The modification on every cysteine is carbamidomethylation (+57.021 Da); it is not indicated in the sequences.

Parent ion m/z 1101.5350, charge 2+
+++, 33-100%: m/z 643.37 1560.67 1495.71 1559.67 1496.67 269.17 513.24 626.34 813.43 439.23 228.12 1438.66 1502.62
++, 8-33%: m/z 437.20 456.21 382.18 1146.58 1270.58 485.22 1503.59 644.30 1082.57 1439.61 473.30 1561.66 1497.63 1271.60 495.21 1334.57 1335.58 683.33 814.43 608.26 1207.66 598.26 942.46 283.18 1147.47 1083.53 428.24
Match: GIGMGNIGPAGMGM(ox)EGIGFGINK(+8)
Est. probability: 0.90
Not ruled out: GIGMGNIGPAGM(ox)GMEGIGFGINK(+8) (prob. 0.05)
Chemical formula: C87[13C]6H152N24[15N]2O29S3 | Error: +1.4 ppm | Intensity explained: 57% | Cleavages seen: 11 of 22 | Observed mass: 2201.055 Da | Residues whose order the peaks leave open: G1-G3, M4-I7, P9-A10, G11-M12, G13-M14, G16-I17, G18-F19, N22-K23
Labelled peaks for the first candidate: b3 (228.12), y2 (269.17), y3 (382.18), y4 (439.23), b6-NH3 (513.24), b7-NH3 or y6-NH3 (626.34), y6 (643.37), y6 isotope (644.30), b8-NH3 (683.33), y8 (813.43), y8 isotope (814.43), y9 (942.46), y11 (1146.58), y11 isotope (1147.47), y13 (1334.57), y13 isotope (1335.58), y15 (1502.62), y15 isotope (1503.59), y16 (1559.67), y16 isotope (1560.67)

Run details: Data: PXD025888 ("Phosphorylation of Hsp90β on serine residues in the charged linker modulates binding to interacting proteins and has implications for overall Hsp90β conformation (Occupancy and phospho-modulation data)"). Taxonomy: Homo sapiens. The mass spectrometer used for acquisition was Orbitrap Fusion. Low-resolution MS/MS; allow 0.5 m/z on fragment masses.